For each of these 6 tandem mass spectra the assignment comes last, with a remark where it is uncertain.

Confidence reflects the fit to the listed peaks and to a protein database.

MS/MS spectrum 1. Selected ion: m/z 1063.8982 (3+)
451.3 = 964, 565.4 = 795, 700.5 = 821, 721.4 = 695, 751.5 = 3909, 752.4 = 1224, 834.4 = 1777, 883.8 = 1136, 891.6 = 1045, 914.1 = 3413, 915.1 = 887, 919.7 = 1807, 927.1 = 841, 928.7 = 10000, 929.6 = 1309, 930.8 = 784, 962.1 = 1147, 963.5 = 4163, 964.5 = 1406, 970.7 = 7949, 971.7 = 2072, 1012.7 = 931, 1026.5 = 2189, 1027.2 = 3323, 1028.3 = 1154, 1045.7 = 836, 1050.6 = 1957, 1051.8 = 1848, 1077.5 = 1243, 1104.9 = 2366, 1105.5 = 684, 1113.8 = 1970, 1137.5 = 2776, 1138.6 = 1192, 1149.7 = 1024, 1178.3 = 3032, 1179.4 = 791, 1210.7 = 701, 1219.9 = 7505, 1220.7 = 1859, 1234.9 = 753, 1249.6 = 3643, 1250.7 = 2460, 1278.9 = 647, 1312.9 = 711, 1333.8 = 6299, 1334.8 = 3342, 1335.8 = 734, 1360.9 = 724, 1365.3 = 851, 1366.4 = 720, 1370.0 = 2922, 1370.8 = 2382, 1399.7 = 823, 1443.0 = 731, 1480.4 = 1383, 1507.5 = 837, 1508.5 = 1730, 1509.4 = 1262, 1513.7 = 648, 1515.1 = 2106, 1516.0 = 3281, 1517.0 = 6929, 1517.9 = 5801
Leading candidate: (+304.21)-SNQSLGWGDSSK(+304.21)PVSSPDWNK(+304.21) isolated at M+1
Chance of being right: 99%
Modified residues: a TMTpro tag on the N-terminus, a TMTpro tag on K12 and a TMTpro tag on K21; Formula: C122[13C]21H221N31[15N]6O44; Calculated mass: 3187.6720 Da; Intensity explained: 60%; Taxon: Homo sapiens
Matched peaks: 451.3 y1, 565.4 y2, 721.4 b4, 751.5 y3, 752.4 y3 isotope, 834.4 b5, 883.8 y10^2, 891.6 b6, 919.7 b12-H2O^2, 927.1 y11^2, 928.7 b12^2, 963.5 y5, 964.5 y5 isotope, 970.7 y12^2, 1026.5 b14^2, 1050.6 y6, 1077.5 b7, 1113.8 b16^2, 1137.5 y7, 1138.6 y7 isotope, 1149.7 y15^2, 1178.3 y16^2, 1210.7 b18-H2O^2, 1219.9 b18^2, 1234.9 y17^2, 1249.6 b9, 1250.7 b9 isotope, 1312.9 b19^2, 1333.8 y9, 1334.8 y9 isotope, 1360.9 b20-H2O^2, 1370.0 b20^2, 1399.7 y20^2

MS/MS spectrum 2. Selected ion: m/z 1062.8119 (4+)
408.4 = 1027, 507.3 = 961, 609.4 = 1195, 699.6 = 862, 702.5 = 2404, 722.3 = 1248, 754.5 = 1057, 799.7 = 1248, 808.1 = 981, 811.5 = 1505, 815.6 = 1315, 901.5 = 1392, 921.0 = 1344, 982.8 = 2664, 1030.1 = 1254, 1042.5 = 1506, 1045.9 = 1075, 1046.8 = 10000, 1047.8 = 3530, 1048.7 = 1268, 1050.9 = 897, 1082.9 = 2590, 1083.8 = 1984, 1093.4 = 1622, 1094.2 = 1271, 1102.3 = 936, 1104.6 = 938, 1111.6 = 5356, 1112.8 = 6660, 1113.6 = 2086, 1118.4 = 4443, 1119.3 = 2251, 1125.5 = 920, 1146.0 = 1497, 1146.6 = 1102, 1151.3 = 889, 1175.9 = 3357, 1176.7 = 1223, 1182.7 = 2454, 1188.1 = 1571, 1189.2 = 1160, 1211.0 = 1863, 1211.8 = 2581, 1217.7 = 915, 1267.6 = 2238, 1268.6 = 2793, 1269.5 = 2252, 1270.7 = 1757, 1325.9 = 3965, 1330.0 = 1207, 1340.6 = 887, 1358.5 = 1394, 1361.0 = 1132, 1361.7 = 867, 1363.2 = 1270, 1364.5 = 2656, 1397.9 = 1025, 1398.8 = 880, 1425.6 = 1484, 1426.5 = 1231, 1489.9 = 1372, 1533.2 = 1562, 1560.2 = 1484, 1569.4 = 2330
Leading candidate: (+304.21)-VAAGVLC(+57.02)ELAQDK(+304.21)EAADAIDAEGASAPLM(+15.99)ELLHSR isolated at M+2
Chance of being right: 60%
Next best: (+304.21)-VAAGVLC(+57.02)ELAQ(+0.98)DK(+304.21)EAADAIDAEGASAPLM(+15.99)ELLHSR isolated at M+1 (35%)
Taxon: Homo sapiens
Matched peaks, taking the likeliest candidate: 609.4 y17^3 or b9^2, 699.6 y13^2, 702.5 b5, 754.5 y6, 815.6 b6, 901.5 y7, 982.8 b13^2, 1046.8 b14^2, 1082.9 b15^2, 1104.6 b8, 1111.6 y9, 1118.4 b16^2, 1175.9 b17^2, 1182.7 y10, 1211.0 b18^2, 1217.7 b9, 1267.6 b19^2, 1340.6 y12, 1358.5 y23^2, 1361.0 b21^2, 1397.9 y13, 1425.6 b22^2, 1533.2 b25^2

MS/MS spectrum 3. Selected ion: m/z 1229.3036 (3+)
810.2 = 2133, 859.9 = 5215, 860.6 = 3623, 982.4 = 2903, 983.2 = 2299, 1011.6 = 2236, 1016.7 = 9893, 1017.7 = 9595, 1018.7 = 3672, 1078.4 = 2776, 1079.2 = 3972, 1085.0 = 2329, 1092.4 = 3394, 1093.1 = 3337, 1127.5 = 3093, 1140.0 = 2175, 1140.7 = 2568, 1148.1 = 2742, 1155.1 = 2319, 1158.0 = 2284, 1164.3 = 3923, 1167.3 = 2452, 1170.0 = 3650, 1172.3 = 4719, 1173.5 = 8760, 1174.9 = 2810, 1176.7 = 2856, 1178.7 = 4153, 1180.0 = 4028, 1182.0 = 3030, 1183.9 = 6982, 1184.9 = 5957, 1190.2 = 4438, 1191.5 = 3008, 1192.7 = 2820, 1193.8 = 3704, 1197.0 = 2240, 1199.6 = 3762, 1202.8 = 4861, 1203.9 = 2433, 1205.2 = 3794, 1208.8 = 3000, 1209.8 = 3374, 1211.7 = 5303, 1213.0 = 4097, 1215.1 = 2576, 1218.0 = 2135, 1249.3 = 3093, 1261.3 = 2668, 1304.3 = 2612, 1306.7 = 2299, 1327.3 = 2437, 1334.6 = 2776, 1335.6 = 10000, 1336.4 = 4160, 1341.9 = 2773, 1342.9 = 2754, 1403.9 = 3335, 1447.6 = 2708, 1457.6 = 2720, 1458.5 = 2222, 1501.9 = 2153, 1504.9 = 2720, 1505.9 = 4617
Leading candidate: (+304.21)-VFHYVLDNLVNVMN(+0.98)GYC(+57.02)LPDPFFSSK(+304.21) isolated at M+1
Chance of being right: 40%
Next best: (+304.21)-VFHYVLDN(+0.98)LVNVMNGYC(+57.02)LPDPFFSSK(+304.21) isolated at M+1 (10%); (+304.21)-VFHYVLDNLVN(+0.98)VMNGYC(+57.02)LPDPFFSSK(+304.21) isolated at M+1 (10%); (+304.21)-VFHYVLDNLVNVMNGYC(+57.02)LPDPFFSSK(+304.21) isolated at M+2 (10%); another sequence or form (30%)
Matched peaks, taking the likeliest candidate: 810.2 b11^2, 982.4 b14^2, 1016.7 y6, 1140.7 y17^2, 1178.7 b7, 1197.0 y18^2, 1335.6 b20^2, 1341.9 y9, 1342.9 y9 isotope, 1457.6 b22^2, 1501.9 y10, 1504.9 b10

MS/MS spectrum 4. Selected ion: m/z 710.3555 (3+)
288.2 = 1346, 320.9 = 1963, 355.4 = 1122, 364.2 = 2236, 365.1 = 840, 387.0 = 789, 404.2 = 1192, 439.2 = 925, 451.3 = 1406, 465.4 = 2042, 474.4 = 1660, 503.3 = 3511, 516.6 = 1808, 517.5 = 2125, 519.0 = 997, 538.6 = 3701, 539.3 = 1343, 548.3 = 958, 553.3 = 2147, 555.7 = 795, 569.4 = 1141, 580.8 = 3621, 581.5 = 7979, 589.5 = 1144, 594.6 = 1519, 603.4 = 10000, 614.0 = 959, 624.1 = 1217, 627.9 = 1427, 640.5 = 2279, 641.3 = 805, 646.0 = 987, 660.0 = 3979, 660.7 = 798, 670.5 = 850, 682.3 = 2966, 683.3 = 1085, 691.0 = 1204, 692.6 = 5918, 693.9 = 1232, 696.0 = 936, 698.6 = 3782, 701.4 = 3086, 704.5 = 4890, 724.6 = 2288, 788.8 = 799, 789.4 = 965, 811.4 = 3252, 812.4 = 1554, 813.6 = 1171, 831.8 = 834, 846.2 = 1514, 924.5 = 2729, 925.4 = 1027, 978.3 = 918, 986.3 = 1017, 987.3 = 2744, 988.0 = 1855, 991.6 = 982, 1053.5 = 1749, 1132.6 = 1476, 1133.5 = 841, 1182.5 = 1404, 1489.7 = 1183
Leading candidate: no confident match

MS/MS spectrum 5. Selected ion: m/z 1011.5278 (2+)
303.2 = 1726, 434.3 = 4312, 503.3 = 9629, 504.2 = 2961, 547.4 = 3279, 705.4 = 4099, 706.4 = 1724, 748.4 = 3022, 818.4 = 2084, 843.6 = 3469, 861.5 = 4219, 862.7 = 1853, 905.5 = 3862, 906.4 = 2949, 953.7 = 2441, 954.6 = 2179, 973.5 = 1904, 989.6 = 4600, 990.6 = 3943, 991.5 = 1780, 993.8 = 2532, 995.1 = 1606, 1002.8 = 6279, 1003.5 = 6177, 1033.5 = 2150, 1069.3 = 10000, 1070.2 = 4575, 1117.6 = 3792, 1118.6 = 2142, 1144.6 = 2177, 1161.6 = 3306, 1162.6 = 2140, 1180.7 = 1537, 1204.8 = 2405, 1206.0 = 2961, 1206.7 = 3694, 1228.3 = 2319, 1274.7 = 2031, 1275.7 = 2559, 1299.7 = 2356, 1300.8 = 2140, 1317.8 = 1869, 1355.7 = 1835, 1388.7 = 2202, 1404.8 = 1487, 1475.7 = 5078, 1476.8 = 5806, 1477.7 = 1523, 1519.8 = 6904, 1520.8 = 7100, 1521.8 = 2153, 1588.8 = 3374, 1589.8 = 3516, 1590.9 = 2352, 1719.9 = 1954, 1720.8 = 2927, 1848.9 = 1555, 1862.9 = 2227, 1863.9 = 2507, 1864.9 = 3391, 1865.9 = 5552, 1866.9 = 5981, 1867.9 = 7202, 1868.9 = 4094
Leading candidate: (+304.21)-Q(+0.98)ISNLQQSISDAEQR
Chance of being right: 99%
Modified residues: a TMTpro tag on the N-terminus and deamidation on Q1; Formula: C77[13C]7H141N23[15N]2O32; Calculated mass: 2021.0350 Da; Intensity explained: 58%; Taxon: Homo sapiens
Matched peaks: 303.2 y2, 434.3 b1, 503.3 y4, 504.2 y4 isotope, 547.4 b2, 705.4 y6, 706.4 y6 isotope, 748.4 b4, 818.4 y7, 861.5 b5, 862.7 b5 isotope, 905.5 y8, 989.6 b6, 1002.8 prec-H2O^2, 1003.5 prec-NH3^2, 1033.5 y9, 1117.6 b7, 1118.6 b7 isotope, 1144.6 y10-NH3, 1161.6 y10, 1162.6 y10 isotope, 1204.8 b8, 1274.7 y11, 1299.7 b9-H2O, 1300.8 b9-H2O isotope, 1317.8 b9, 1388.7 y12, 1404.8 b10, 1475.7 y13, 1476.8 y13 isotope, 1519.8 b11, 1520.8 b11 isotope, 1588.8 y14, 1589.8 y14 isotope, 1590.9 b12, 1719.9 b13

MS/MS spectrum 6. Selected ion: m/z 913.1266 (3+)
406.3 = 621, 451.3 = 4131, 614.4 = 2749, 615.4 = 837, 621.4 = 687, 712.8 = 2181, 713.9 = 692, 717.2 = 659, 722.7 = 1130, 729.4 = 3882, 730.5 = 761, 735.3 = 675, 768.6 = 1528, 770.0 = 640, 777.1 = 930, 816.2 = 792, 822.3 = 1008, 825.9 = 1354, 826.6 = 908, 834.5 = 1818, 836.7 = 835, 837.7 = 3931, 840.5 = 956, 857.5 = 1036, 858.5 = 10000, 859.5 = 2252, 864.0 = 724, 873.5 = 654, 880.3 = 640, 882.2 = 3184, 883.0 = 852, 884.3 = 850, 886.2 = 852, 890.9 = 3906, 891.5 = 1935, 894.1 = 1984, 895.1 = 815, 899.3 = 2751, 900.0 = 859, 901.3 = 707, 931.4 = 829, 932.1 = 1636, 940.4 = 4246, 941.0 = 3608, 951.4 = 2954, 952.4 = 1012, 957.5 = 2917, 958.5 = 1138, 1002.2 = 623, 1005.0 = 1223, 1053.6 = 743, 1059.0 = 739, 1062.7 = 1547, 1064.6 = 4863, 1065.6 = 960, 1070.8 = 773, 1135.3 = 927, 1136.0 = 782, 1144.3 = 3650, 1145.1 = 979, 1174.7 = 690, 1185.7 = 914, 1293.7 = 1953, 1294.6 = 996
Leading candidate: (+304.21)-TSQNSELNN(+0.98)MQDLVEDYK(+304.21)
Chance of being right: 55%
Next best: (+304.21)-TSQNSELN(+0.98)NMQDLVEDYK(+304.21) (40%)
Taxon: Homo sapiens
Matched peaks, taking the likeliest candidate: 406.3 b1, 451.3 y1, 614.4 y2, 615.4 y2 isotope, 621.4 b3, 712.8 b10^2, 729.4 y3, 730.5 y3 isotope, 735.3 b4, 777.1 b11^2, 822.3 b5, 834.5 b12^2, 837.7 y11^2, 840.5 y4-H2O, 858.5 y4, 859.5 y4 isotope, 882.2 b13-H2O^2, 890.9 b13^2, 894.1 y12^2, 940.4 b14^2, 951.4 b6, 952.4 b6 isotope, 957.5 y5, 1002.2 y14^2, 1005.0 b15^2, 1059.0 y15^2, 1062.7 b16^2, 1064.6 b7, 1065.6 b7 isotope, 1070.8 y6, 1144.3 b17^2, 1185.7 y7, 1293.7 b9, 1294.6 b9 isotope

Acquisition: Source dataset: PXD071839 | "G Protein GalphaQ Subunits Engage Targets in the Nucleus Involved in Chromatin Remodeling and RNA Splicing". Sampled organism(s): Homo sapiens. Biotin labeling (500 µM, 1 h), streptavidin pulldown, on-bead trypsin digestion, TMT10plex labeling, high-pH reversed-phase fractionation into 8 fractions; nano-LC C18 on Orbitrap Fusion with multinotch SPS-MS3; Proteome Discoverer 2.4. Sample conditions: strain: HEK293A; material: cells; extract: streptavidin pulldown of biotinylated proteins; multiplexed conditions: Galphaq(Q209L)-TurboID, Galphaq(wild type)-TurboID, TurboID-CaaX control. Peptides were generated by digestion with trypsin. Instrument used: Orbitrap Fusion. Fragmentation used: CID. Expect fragment mass errors of up to 0.5 m/z.